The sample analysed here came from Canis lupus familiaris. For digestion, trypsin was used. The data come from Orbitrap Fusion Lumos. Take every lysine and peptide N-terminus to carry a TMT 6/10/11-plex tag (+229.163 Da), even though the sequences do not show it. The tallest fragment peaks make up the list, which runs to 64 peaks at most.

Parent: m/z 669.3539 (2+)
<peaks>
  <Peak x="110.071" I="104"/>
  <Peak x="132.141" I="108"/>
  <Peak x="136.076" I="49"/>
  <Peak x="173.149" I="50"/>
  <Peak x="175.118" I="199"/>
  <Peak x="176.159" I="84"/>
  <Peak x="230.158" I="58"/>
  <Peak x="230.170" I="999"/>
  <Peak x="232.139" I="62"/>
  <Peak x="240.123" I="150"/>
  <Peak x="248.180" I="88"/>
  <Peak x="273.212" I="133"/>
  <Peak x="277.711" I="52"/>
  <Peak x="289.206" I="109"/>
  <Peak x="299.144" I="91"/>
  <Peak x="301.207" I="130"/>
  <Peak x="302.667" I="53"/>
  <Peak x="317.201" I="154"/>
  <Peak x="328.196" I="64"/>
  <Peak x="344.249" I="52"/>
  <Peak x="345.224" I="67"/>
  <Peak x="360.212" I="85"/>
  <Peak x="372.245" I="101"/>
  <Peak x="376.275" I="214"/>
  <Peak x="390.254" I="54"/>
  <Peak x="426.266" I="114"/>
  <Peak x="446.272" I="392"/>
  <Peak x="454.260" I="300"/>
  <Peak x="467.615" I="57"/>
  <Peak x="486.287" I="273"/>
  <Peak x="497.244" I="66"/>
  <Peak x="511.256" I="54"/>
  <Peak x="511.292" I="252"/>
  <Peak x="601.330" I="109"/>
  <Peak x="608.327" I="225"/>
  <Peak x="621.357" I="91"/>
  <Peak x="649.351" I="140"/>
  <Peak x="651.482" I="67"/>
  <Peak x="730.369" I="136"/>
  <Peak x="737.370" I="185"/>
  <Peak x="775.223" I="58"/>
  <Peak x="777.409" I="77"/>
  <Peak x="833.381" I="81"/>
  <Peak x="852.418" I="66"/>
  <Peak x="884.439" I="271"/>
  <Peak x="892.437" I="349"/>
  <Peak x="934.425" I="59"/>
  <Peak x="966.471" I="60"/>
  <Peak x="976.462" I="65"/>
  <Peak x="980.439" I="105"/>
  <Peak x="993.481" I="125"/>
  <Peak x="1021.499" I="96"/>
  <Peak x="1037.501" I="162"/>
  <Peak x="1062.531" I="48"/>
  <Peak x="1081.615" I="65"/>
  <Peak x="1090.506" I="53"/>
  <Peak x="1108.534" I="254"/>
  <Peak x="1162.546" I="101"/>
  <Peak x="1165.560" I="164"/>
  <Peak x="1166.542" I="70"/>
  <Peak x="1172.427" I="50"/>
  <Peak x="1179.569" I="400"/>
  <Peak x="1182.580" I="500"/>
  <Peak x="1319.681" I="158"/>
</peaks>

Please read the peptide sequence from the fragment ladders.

Precursor m/z 669.3539 at 2+ works out to 1336.693 Da neutral mass.

We read the y series from the C-terminus, starting from water plus a proton (19.018):
y1 175.118: +156.100 = R
y2 232.139: +57.021 = G
y3 345.224: +113.085 = L/I
y4 446.272: +101.048 = T
y? 852.418: +406.146 = an unassigned stretch
y? 966.471: +114.053 = N
y? 1037.501: +71.030 = A
Last y -> MH+ (whole peptide): 300.20 = A with the terminal +229.16

The b ions, taken from the N-terminus, build up from a proton (1.007):
b1 301.207: +300.200 = A with the terminal +229.16
b2 372.245: +71.038 = A
b3 486.287: +114.042 = N
b4 649.351: +163.064 = Y
b5 777.409: +128.058 = Q
b6 892.437: +115.028 = D
b7 993.481: +101.044 = T
Step from the last b ion to MH+ less water: 326.21 = an unassigned stretch

AANYQDTIGR is the matched peptide, and its calculated mass is 1336.694 Da. The mass differences alone cannot distinguish L from I.

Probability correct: 99%
What each peak is: 230.170 (tag ion); 446.272 (y4); 892.437 (b6); 486.287 (b3); 175.118 (y1); 1037.501 (y9); 649.351 (b4); 273.212 (a1); 301.207 (b1); 993.481 (b7); 372.245 (b2); 621.357 (a4); 777.409 (b5); 345.224 (y3); 852.418 (y7); 976.462 (b7-NH3); 328.196 (y3-NH3); 232.139 (y2); 966.471 (y8); 344.249 (a2); 136.076 (imm Y)